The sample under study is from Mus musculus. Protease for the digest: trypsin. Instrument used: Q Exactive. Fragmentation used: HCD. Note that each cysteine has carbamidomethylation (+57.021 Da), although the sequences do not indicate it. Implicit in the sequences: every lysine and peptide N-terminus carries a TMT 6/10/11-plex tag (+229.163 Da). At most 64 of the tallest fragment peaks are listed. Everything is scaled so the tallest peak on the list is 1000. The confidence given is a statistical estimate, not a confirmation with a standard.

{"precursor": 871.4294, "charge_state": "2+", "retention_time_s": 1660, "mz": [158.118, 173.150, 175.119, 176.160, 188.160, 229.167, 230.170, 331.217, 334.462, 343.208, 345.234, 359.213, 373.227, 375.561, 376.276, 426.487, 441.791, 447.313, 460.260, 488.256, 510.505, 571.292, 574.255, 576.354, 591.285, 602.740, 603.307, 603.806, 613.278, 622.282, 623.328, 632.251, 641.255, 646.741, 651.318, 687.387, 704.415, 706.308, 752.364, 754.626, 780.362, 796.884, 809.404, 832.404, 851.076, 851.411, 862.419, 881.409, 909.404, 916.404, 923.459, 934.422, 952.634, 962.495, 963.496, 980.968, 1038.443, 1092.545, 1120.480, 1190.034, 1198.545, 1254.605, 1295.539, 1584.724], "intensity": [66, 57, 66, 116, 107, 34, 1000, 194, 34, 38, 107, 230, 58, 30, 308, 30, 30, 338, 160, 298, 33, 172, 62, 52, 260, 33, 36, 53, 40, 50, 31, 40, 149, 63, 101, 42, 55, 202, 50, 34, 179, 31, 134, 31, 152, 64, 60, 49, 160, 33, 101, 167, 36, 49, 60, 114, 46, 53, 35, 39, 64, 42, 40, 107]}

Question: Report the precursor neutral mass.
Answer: Multiplying (m/z − 1.00728) by 2 gives a neutral mass of 1740.844 Da.

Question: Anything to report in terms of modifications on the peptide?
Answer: Yes, it has deamidation on Q2.

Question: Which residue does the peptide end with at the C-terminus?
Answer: Lysine (K).

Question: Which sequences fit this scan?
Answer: EQ(deam)YEEEQEAK
Posterior probability: 99%

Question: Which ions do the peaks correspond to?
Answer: 230.170: cleaved tag, 331.217: a1, 359.213: b1, 376.276: y1, 447.313: y2, 460.260: a2, 488.256: b2, 576.354: y3, 623.328: a3, 651.318: b3, 687.387: y4-NH3, 704.415: y4, 752.364: a4, 780.362: b4, 862.419: p-H2O 2+, 881.409: a5, 909.404: b5, 962.495: y6, 963.496: y6 iso1, 1038.443: b6, 1254.605: y8, 1295.539: b8

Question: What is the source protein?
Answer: Myosin-4 (Myh4, Q5SX39), residues 1349 to 1358; it is shared, with other genes numbering 1.

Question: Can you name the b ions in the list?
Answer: b1, b2, b3, b4, b5, b6 and b8.

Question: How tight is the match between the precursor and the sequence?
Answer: The m/z should be 871.4303 in theory, so the error is -1.0 ppm.